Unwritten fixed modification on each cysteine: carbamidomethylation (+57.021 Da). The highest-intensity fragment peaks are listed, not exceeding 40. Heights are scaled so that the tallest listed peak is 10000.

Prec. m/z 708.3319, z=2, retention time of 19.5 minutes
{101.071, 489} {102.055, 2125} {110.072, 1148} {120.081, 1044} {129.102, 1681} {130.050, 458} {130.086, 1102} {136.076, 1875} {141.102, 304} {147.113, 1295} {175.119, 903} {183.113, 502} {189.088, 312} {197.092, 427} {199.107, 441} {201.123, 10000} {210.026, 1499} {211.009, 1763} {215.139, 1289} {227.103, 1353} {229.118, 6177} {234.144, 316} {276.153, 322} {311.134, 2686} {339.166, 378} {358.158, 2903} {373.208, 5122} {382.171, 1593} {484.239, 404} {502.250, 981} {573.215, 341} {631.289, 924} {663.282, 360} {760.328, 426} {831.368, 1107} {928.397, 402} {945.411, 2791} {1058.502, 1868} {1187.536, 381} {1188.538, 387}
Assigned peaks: 147.11: y1, 276.15: y2, 373.21: y3, 502.25: y4, 631.29: y5, 760.33: y6, 831.37: y7, 945.41: y8, 1058.50: y9, 1187.54: y10, 229.12: b2, 358.16: b3, 129.10: y1-18, 130.09: y1-17, 484.24: y4-18, 928.40: y8-17, 201.12: a2, 199.11: internal EP-28, 227.10: internal EP, 102.06: E immonium, 1188.54: y10 iso1
Best hit: DLEINAEEEPEK (prob. 99%)
Chemical formula: C59H94N14O26
Bonds covered: 10 of 11
Source protein: Ankyrin-3 (ANK3, Q12955)
Residues: 13-24
Organism: Homo sapiens
Observed mass: 1414.649 Da

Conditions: The sample was prepared from Homo sapiens. Conditions of this sample: run type: fraction series; material: post-mortem brain tissue; clinical group: dementia; fraction: ERLIC fraction 19. Protease used: trypsin. Fragmentation mode: HCD.